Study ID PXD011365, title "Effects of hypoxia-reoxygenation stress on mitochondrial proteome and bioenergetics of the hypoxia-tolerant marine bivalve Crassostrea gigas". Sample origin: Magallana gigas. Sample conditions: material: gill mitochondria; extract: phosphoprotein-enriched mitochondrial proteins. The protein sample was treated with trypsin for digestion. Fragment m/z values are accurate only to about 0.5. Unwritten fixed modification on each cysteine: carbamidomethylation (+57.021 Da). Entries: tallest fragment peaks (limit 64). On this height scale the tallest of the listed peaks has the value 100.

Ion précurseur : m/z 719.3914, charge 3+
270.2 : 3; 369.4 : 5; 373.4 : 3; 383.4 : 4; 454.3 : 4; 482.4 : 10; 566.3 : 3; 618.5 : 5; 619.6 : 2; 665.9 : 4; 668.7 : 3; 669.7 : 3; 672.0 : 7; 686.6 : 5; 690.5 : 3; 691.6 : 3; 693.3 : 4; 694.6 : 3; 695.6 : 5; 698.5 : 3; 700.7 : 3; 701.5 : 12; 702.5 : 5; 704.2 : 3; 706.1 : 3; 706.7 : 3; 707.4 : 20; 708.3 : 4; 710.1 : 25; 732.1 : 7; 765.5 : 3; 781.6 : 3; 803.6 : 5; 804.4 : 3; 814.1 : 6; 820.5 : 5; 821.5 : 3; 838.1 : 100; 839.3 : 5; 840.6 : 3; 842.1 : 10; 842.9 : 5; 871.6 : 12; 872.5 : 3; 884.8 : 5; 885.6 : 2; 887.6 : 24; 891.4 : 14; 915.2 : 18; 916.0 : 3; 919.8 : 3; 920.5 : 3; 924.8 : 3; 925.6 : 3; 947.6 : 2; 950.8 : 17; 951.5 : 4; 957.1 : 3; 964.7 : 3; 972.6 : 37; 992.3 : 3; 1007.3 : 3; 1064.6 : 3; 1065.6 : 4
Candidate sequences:
1) VIGLVPDPEQHGTILDVEPK (confident)
Calculated mass: 2155.1525 Da
Precursor error: -0.1 ppm
Backbone bonds with an ion: 7 of 19
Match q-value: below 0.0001
Precursor neutral mass: 2155.152 Da
Order not fixed by the main ion series: V1-I2, P6-D7, P8-E9, Q10-E18, P19-K20
What each peak is:
mz,ion
732.1,y(13)²⁺
838.1,y(15)²⁺
887.6,y(16)²⁺
972.6,y(18)²⁺
270.2,b(3)
383.4,b(4)
482.4,b(5)
920.5,b(9)
957.1,b(18)²⁺